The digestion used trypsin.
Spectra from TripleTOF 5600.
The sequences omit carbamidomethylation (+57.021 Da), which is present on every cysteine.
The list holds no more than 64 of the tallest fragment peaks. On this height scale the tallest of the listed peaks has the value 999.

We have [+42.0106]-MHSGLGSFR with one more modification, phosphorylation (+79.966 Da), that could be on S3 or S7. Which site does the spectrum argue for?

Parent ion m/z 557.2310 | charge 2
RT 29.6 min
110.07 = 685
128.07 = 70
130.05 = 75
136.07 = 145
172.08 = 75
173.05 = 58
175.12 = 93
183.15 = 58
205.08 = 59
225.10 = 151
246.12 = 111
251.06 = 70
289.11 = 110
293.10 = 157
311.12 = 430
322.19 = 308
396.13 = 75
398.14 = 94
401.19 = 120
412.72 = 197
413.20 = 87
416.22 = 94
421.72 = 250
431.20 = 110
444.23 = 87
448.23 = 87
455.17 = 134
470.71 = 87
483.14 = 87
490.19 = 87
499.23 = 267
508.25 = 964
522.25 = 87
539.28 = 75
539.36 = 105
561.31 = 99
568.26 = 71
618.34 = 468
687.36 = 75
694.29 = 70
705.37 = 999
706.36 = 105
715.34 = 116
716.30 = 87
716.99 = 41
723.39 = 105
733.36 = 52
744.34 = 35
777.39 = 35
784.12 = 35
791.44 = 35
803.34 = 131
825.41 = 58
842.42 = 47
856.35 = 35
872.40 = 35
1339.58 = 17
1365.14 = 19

The modified site is S7, giving [+42.0106]-MHSGLGS[+79.9663]FR. The assignment to S7 agrees with b3 at 398.14, b4 at 455.17 and y6 at 716.30, while the assignment to S3 does not.

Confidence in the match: 99%
Peak labels: {"immonium H": 110.07, "y1": 175.12, "internal HS": 225.10, "b2-H2O": 293.10, "b2": 311.12, "y2": 322.19, "b3": 398.14, "y8-H3PO4(2+)": 421.72, "y4-H3PO4": 448.23, "b4": 455.17, "y8(2+)": 470.71, "precursor-H3PO4(2+)": 508.25, "y5-H3PO4": 561.31, "b5": 568.26, "y6-H3PO4": 618.34, "b7-H3PO4": 694.29, "y7-H3PO4": 705.37, "y6": 716.30, "y7": 803.34, "y8-H3PO4": 842.42}